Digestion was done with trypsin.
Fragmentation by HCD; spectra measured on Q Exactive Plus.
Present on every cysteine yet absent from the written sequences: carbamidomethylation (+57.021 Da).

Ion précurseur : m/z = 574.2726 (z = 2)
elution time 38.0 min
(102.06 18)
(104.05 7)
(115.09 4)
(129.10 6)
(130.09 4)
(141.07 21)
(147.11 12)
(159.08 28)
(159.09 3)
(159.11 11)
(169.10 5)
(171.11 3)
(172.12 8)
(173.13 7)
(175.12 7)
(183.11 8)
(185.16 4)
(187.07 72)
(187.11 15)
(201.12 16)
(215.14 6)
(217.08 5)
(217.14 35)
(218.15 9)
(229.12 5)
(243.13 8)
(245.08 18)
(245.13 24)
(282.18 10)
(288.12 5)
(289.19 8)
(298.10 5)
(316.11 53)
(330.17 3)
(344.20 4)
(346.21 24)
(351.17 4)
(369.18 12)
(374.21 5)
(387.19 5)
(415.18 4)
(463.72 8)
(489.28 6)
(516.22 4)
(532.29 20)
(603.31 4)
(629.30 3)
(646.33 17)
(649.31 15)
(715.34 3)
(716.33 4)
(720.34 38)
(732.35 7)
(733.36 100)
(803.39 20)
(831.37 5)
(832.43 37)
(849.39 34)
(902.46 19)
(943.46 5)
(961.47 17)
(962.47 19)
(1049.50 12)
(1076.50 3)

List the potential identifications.
ADEVSNWGAAK (0.99)

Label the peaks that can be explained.
147.11 -> y1, 218.15 -> y2, 289.19 -> y3, 346.21 -> y4, 532.29 -> y5, 646.33 -> y6, 733.36 -> y7, 832.43 -> y8, 961.47 -> y9, 1076.50 -> y10, 187.07 -> b2, 316.11 -> b3, 415.18 -> b4, 129.10 -> y1-H2O, 130.09 -> y1-NH3, 201.12 -> y2-NH3, 629.30 -> y6-NH3, 715.34 -> y7-H2O, 716.33 -> y7-NH3, 943.46 -> y9-H2O, 298.10 -> b3-H2O, 159.08 -> a2, 288.12 -> a3, 387.19 -> a4, 159.11 -> internal VS-CO, 169.10 -> internal VS-H2O, 187.11 -> internal VS, 217.08 -> internal DE-CO, 229.12 -> internal EV, 245.08 -> internal DE, 102.06 -> Imm-E, 159.09 -> Imm-W, 962.47 -> y9 13C